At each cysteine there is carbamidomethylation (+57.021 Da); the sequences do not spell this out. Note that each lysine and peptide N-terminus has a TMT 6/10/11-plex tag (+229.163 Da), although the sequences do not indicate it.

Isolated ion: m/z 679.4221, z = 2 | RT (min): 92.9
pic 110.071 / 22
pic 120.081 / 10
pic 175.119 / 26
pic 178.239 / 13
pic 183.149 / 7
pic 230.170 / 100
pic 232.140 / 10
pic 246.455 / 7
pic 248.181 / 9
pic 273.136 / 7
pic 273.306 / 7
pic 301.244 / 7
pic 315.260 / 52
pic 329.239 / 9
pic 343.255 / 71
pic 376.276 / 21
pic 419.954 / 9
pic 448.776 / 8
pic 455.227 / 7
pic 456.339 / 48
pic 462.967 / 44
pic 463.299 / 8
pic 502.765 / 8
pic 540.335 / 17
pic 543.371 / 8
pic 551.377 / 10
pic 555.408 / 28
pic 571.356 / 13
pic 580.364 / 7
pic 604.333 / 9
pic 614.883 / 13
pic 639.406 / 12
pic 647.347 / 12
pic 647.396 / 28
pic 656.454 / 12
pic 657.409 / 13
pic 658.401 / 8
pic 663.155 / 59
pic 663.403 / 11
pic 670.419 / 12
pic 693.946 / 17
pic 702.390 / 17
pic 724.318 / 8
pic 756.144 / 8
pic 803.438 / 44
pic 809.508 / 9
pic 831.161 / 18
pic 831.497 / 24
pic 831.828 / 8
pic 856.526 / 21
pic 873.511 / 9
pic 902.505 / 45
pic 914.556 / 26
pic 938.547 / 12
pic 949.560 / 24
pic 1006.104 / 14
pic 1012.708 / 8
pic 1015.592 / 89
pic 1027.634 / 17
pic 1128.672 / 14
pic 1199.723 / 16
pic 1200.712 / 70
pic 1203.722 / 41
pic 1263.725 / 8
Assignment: ILVTGGSGLVGR 0.99
Modifications: only the fixed ones | Molecular formula: C57[13C]4H109N16[15N]O17 | Calculated monoisotopic mass: 1356.8292 Da | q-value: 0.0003 | Source protein: GDP-L-fucose synthase (GFUS, A0ABI7VUK0) | Observed mass: 1356.830 Da
Peak identities:
y1	175.119
cleaved tag	230.170
y2	232.140
a1	315.260
b1	343.255
b2	456.339
b3	555.408
b4	656.454
precursor-H2O²⁺	670.419
y8	702.390
y9	803.438
y10	902.505
b8	914.556
y11	1015.592
b9	1027.634

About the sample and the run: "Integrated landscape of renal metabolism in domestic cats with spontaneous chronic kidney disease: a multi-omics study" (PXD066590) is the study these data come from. The biological source of the sample is Felis catus. Conditions of this sample: material: kidney medulla. Digest: trypsin. Spectra from Orbitrap Fusion Lumos.